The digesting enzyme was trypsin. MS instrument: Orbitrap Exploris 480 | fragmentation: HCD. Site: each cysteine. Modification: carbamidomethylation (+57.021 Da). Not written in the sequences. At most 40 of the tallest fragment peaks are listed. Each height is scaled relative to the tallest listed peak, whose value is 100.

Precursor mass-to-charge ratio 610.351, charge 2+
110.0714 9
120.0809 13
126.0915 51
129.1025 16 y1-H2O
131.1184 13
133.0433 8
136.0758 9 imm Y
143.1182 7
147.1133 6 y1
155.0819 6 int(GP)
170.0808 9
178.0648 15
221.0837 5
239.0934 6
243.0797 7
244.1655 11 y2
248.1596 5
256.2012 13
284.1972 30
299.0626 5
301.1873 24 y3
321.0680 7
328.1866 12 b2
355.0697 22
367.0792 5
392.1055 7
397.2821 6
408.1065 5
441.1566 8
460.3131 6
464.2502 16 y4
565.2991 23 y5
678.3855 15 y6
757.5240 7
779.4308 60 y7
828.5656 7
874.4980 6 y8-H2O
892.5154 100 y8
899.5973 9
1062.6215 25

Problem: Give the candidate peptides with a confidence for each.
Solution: IK(mal)LTITYGPK (confident, 99%)

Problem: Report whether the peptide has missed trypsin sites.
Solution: Count: 0.

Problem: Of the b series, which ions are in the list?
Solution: b2.

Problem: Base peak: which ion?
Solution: m/z 892.5154 corresponds to y8, i.e. the last 8 residues (LTITYGPK), charge 1+.

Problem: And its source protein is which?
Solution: Fatty acid-binding protein, liver (Fabp1, P12710), residues 48 to 57.